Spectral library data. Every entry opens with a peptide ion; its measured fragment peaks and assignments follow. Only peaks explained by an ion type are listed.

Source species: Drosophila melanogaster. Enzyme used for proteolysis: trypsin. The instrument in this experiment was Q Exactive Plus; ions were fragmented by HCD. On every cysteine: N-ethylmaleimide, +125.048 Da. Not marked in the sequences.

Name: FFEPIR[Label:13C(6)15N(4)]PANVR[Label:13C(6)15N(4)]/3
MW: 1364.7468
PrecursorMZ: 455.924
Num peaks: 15
120.081 100 immonium F
185.128 6 y1+
249.123 2 int FE-CO
267.149 39 a2+
277.118 2 int FE
295.144 11 b2+
314.863 1 y8+++
366.722 3 y6++
423.265 2 y7++
471.791 81 y8++
527.307 15 y9-H2O++
536.313 77 y9++
566.329 7 y5+
600.840 2 y10-H2O++
609.847 65 y10++
P(correct): 0.99

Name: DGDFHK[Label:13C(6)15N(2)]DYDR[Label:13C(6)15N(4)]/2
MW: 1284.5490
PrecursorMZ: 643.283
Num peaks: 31
110.072 25 immonium H
120.081 17 immonium F
136.076 6 immonium Y
173.056 6 b2+
185.128 71 y1+
274.175 5 int HK[Label:13C(6)15N(2)]
285.134 10 int FH
288.083 24 b3+
300.154 3 y2+
417.204 3 y6-H2O++
426.210 54 y6++
457.182 2 int GDFH
463.218 36 y3+
499.745 63 y7++
544.215 19 a5+
557.257 13 y8++
572.211 22 b5+
576.763 7 y9-H2O++
578.244 38 y4+
585.769 100 y9++
634.277 53 p-H2O++
690.310 2 b6-H2O+
696.338 3 y5-H2O+
708.319 14 b6+
714.354 65 y5+
805.337 5 b7-H2O+
823.346 16 b7+
851.413 35 y6+
986.411 4 b8+
998.484 5 y7+
1101.437 19 b9+
P(correct): 0.99

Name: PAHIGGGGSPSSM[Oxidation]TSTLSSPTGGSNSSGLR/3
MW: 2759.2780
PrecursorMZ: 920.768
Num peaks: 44
306.156 3 b3+
516.758 37 y11++
519.291 3 y5+
560.275 11 y12++
618.279 6 b14-H2O++
627.284 16 b14++
647.328 4 b8+
661.795 10 b15-H2O++
670.799 5 b15++
712.318 28 b16-H2O++
720.365 5 y7+
721.322 11 b16++
734.360 16 b9+
745.859 5 y16-NH3++
768.861 15 b17-H2O++
777.385 7 y8+
777.868 10 b17++
812.376 14 b18-H2O++
821.382 10 b18++
834.406 12 y9+
855.894 9 b19-H2O++
864.906 5 b19++
904.418 5 b20-H2O++
914.763 4 p-H2O+++
918.441 6 b11+
935.453 9 y10+
963.942 3 b21++
1032.508 100 y11+
1101.530 3 y12-H2O+
1119.539 40 y12+
1152.516 6 b13+
1206.572 56 y13+
1253.556 7 b14+
1319.656 13 y14+
1340.598 4 b15+
1420.701 9 y15+
1441.640 5 b16+
1507.738 5 y16+
1554.717 3 b17+
1555.726 5 b17+ 13C
1608.788 3 y17+
1641.755 4 b18+
1710.779 5 b19-H2O+
1728.785 5 b19+
P(correct): 0.99